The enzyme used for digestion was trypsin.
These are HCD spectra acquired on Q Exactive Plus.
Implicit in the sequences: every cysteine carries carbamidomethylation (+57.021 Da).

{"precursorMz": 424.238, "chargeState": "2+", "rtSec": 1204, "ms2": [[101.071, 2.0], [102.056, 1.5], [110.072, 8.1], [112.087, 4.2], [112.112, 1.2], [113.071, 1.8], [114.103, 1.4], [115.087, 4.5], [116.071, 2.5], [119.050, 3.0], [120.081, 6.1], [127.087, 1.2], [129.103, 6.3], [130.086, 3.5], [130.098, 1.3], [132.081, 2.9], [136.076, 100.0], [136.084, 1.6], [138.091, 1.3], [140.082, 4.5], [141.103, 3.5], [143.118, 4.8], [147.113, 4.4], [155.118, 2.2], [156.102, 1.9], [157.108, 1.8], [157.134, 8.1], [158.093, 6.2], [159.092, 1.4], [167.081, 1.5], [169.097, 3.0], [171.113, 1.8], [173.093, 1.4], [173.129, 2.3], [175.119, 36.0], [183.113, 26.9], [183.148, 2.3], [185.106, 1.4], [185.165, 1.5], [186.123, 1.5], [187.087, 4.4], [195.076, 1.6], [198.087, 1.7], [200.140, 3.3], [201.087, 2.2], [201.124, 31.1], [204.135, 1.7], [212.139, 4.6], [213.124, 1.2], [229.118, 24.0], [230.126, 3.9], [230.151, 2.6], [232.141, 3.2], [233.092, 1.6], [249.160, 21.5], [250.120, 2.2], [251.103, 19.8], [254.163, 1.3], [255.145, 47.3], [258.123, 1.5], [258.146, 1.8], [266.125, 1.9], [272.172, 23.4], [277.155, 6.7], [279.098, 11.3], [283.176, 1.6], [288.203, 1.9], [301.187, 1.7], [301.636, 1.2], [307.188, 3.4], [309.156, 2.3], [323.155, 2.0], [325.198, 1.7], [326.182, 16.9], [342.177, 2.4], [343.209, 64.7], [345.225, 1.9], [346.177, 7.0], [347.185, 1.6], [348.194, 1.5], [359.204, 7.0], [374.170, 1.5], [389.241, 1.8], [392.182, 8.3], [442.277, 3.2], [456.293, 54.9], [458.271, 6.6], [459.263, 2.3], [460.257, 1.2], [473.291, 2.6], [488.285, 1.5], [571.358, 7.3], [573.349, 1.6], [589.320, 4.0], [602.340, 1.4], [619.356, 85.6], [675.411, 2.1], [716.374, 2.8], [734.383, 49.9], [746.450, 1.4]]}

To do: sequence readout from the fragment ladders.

Precursor m/z 424.238 at 2+ works out to 846.461 Da neutral mass.

y ladder, starting at 19.018 for water plus a proton, read from the C-terminus:
y1 175.119: +156.101 = R
y2 272.172: +97.053 = P
y3 343.209: +71.037 = A
y4 456.293: +113.084 = L/I
y5 619.356: +163.063 = Y
y6 734.383: +115.027 = D
From: last y ion; to: whole peptide (MH+); difference: 113.09 = L/I

b fragments, read from the N-terminus, starting with one proton (1.007):
b2 229.118: +228.111 = a mass that would fit D + L/I, or E + V, or M + P
b3 392.182: +163.064 = Y

Peptide match LDYIAPR; calc. mass 846.460 Da. The steps do not tell L from I, so the letters chosen there are not shown by the ladders.

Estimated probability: 99%
Ion assignments:
| m/z | ion |
|---|---|
| 112.087 | imm. R-NH3 |
| 136.076 | imm. Y |
| 141.103 | internal AP-CO |
| 157.108 | y1-H2O |
| 158.093 | y1-NH3 |
| 169.097 | internal AP |
| 175.119 | y1 |
| 201.124 | a2 |
| 229.118 | b2 |
| 249.160 | internal YI-CO |
| 251.103 | internal DY-CO |
| 254.163 | y2-H2O |
| 255.145 | y2-NH3 |
| 272.172 | y2 |
| 277.155 | internal YI |
| 279.098 | internal DY |
| 325.198 | y3-H2O |
| 326.182 | y3-NH3 |
| 343.209 | y3 |
| 348.194 | internal YIA |
| 374.170 | b3-H2O |
| 392.182 | b3 |
| 456.293 | y4 |
| 619.356 | y5 |
| 716.374 | y6-H2O |
| 734.383 | y6 |